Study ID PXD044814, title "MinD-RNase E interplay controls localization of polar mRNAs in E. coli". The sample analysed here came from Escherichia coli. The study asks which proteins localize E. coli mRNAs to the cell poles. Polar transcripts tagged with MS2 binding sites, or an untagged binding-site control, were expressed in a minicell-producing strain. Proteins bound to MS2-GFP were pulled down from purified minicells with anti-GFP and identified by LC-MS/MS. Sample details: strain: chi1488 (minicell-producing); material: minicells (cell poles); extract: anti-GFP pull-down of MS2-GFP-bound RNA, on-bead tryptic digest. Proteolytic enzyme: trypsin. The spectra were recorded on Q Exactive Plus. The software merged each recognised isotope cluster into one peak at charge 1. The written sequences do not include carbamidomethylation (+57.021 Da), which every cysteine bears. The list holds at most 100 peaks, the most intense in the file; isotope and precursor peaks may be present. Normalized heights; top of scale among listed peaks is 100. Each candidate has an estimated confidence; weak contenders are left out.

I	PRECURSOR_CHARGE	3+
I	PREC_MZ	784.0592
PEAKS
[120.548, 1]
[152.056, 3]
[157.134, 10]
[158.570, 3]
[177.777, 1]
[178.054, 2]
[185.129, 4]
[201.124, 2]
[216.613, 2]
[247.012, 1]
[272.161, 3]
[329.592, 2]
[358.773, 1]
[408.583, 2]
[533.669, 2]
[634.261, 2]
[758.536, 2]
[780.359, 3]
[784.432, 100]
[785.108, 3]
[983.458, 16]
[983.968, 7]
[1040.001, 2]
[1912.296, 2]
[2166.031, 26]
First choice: AISLSGEAQSGRIDAVNEYNQK (toss-up)
Observed mass: 2349.156 Da
Explained peaks: y18^2 983.458 | y19^2 1040.001 | y20 2166.031 | b2 185.129 | b3 272.161 | a2 157.134 | internal IS 201.124